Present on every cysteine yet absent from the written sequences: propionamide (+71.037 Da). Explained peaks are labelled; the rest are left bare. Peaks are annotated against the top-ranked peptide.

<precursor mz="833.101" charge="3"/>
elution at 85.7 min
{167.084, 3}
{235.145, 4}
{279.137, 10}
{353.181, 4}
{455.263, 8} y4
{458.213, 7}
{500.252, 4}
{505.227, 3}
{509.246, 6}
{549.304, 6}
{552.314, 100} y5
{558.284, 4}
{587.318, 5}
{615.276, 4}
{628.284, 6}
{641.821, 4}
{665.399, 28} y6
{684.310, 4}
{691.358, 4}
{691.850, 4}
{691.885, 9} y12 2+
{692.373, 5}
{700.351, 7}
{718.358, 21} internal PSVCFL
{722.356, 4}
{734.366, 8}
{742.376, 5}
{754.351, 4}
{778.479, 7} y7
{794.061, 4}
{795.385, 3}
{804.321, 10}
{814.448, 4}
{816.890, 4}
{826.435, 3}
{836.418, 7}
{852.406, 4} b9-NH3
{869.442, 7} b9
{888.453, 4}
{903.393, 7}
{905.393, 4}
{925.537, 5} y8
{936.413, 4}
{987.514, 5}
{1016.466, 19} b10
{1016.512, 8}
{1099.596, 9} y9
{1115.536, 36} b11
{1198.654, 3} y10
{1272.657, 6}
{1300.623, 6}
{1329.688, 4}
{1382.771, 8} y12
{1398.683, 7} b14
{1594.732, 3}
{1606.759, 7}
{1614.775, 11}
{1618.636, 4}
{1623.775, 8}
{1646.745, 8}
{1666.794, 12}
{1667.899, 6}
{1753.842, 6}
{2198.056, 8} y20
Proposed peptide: VISPTGNEAM(+15.99)VPSVCFLIPPPNK 0.99
Modified residues: oxidation on M10 | Elemental formula: C112H181N27O33S2 | Explained intensity: 51% | Bond coverage: 11 of 22 | Protein: Microtubule-actin cross-linking factor 1, isoforms 1/2/3/4/5 (MACF1, Q9UPN3) | Organism: Homo sapiens | Order not shown by the fragments: V1-S3, P4-A9, P12-S13, P20-K23

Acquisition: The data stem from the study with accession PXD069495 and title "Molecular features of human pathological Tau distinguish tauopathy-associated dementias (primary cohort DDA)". Sampled organism(s): Homo sapiens. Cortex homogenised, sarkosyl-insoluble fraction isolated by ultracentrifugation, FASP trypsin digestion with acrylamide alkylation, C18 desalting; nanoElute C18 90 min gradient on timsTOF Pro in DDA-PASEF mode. Conditions of this sample: material: cerebral cortex; clinical group: chronic traumatic encephalopathy; extract: sarkosyl-insoluble fraction. Protease for the digest: trypsin. Instrument: timsTOF Pro.